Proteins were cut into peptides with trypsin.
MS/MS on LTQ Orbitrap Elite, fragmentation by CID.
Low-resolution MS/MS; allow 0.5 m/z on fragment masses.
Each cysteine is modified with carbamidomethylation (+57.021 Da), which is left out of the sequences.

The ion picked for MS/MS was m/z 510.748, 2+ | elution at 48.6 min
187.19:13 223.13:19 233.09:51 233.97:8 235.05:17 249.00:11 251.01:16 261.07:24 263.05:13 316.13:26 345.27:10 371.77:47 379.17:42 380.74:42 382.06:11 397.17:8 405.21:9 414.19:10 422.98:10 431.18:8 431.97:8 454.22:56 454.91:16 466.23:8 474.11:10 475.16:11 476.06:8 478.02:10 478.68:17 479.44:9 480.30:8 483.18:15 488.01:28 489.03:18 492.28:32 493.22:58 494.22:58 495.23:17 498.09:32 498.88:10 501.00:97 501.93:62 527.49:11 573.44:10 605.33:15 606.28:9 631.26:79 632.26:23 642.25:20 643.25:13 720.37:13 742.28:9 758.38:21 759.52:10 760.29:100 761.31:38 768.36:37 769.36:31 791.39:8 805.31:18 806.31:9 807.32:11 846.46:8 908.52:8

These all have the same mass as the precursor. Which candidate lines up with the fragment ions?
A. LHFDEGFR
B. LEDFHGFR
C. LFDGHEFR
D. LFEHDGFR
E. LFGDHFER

Answer: D
Ion matches (b and y): 5 for A, 4 for B, 5 for C, 11 for D and 5 for E.

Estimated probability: 99%
Assignments:
760.29,y6
631.26,y5
494.22,y4
454.22,y7^2
233.09,a2
380.74,y6^2
379.17,y3
761.31,y6 iso1
316.13,y5^2
261.07,b2
632.26,y5 iso1
642.25,b5
495.23,y4 iso1
742.28,y6-H2O
846.46,b7